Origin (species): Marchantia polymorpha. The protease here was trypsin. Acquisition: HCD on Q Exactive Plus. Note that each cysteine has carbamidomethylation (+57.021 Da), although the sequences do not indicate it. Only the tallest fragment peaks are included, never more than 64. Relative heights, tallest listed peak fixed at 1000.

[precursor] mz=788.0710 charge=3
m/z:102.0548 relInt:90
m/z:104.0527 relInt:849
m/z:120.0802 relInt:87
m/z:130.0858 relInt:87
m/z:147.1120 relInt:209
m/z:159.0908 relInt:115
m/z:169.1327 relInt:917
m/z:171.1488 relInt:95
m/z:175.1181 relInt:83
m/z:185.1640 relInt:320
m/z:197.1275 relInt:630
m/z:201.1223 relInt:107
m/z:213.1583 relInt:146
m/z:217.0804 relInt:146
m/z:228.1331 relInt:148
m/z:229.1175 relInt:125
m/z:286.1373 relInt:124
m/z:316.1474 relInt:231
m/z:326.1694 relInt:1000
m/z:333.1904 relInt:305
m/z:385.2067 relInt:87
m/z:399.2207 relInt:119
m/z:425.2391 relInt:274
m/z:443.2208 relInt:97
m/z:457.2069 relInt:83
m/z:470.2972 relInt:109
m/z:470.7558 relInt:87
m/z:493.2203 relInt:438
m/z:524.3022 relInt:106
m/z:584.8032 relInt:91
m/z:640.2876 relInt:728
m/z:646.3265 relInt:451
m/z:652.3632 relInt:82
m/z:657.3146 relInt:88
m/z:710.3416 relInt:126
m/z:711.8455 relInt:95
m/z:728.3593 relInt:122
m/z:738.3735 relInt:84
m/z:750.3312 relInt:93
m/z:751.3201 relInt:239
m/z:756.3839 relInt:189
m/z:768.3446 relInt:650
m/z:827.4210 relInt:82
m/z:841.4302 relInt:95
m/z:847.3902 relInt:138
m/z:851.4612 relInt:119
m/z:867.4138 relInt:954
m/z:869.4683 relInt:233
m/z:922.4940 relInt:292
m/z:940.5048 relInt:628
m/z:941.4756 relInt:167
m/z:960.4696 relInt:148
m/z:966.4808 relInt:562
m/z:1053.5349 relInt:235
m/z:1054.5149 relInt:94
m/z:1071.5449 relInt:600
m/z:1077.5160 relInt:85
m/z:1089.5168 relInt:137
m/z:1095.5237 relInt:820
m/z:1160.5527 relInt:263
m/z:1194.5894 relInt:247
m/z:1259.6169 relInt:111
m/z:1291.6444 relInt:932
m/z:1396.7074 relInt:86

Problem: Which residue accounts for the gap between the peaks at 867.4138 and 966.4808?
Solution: A residue mass of 99.0684, that of valine (V), matches the observed gap of 99.0670.

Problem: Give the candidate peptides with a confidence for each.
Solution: LVDGLGGSGLAMPVEVVQFCWK (prob. 99%)

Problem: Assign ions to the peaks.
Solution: 326.17 (internal PVE) | 867.41 (y6) | 1291.64 (y10) | 169.13 (internal PV-CO) | 104.05 (imm. M) | 1095.52 (y8) | 640.29 (y4) | 768.34 (y5) | 197.13 (internal PV) | 940.50 (b11) | 1071.54 (b12) | 966.48 (y7) | 646.33 (y10++) | 493.22 (y3) | 185.16 (a2) | 333.19 (y2) | 922.49 (b11-H2O) | 425.24 (internal PVEV) | 1194.59 (y9) | 751.32 (y5-NH3) | 1053.53 (b12-H2O) | 869.47 (b10) | 147.11 (y1) | 756.38 (b9) | 228.13 (internal VQ) | 213.16 (b2) | 229.12 (internal VE) | 286.14 (internal DGL) | 851.46 (b10-H2O) | 159.09 (imm. W) | 201.12 (internal VE-CO) | 524.30 (internal PVEVV) | 711.85 (y11++) | 102.05 (imm. E) | 130.09 (y1-NH3) | 385.21 (b4) | 120.08 (imm. F) | 1396.71 (b15) | 1077.52 (y8-H2O) | 738.37 (b9-H2O) | 457.21 (internal MPVE) | 652.36 (internal PVEVVQ)

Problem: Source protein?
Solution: ribose-5-phosphate isomerase (AXG93_855s1030, A0A176VWL8), residues 197 to 218.

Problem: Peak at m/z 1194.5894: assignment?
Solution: For m/z 1194.5894, the assignment is y9: the last 9 residues (VEVVQFCWK), charge 1+.

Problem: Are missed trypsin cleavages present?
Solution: The peptide contains none.